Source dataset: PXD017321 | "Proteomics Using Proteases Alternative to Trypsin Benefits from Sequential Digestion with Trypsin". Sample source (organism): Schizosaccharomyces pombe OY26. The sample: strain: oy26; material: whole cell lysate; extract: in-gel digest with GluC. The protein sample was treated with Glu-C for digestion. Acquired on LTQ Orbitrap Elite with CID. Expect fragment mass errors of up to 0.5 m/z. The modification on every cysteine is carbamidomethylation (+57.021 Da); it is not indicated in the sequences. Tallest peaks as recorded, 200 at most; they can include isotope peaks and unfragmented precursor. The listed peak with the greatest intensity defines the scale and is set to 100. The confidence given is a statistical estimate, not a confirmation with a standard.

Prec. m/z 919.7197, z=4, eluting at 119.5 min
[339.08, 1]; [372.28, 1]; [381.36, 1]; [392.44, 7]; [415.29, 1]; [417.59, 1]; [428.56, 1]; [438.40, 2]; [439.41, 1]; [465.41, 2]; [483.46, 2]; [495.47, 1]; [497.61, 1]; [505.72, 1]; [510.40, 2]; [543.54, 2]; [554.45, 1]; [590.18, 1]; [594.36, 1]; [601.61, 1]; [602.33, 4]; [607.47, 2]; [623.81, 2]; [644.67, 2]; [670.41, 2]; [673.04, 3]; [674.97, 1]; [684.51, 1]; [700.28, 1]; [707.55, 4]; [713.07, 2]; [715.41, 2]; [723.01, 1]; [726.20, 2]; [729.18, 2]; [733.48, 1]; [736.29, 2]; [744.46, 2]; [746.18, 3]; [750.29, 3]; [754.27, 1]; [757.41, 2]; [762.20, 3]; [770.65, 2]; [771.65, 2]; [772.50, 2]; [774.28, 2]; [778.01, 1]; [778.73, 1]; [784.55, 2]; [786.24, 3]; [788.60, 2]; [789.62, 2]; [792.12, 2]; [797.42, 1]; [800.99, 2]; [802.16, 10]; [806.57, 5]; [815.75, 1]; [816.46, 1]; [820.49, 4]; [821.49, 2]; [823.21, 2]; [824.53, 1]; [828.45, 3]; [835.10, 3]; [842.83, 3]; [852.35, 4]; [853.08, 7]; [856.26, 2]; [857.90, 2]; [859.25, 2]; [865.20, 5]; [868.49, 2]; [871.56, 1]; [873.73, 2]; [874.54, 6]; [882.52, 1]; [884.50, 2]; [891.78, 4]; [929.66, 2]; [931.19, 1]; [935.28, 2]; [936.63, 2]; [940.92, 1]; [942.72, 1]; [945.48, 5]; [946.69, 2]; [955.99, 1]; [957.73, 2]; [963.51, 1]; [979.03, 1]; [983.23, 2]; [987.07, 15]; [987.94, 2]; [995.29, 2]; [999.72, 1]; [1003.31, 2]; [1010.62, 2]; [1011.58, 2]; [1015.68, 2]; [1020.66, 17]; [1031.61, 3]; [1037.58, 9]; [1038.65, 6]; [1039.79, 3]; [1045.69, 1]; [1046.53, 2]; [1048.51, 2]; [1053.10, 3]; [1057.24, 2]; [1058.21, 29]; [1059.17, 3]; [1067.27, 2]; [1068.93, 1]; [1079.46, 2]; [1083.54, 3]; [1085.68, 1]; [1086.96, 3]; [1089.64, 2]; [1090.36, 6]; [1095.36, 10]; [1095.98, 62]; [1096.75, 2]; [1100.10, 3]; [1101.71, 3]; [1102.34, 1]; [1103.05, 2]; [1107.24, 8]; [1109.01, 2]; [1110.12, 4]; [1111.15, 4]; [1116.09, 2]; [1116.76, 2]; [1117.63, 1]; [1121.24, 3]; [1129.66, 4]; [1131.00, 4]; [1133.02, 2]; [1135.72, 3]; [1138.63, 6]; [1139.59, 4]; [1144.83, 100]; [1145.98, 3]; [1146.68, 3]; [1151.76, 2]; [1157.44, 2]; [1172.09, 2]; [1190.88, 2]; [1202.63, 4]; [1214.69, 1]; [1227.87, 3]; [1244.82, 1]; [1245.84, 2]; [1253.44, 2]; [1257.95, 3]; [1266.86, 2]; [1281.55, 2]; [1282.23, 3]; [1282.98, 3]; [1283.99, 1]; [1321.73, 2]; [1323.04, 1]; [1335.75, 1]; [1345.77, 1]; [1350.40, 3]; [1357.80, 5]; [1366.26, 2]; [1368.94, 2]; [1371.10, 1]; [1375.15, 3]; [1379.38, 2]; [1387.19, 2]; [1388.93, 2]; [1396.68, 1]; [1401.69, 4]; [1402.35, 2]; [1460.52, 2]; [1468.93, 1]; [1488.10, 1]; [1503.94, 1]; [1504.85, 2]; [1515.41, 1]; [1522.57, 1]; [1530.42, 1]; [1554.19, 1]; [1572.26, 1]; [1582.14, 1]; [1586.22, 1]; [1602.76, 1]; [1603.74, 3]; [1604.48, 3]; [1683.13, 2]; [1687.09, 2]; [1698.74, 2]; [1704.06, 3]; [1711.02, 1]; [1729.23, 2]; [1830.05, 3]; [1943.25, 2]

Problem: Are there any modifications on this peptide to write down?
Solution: The answer is no.

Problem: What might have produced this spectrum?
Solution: TSFAPNAVKTLDEDITPQSSNWQTVAKQIIFPE
Confidence in the match: 99%

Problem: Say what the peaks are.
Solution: b31^3 1144.83 | b30^3 1095.98 | b29^3 or y28^3 1058.21 | y27^3 or b28^3 1020.66 | y17^2 987.07 | b15^2 802.16 | y18^2 1037.58 | y8 945.48 | b26^2 1401.69 | b16 1704.06 | b12 1245.84 | b25^2 1366.26 | b8 788.60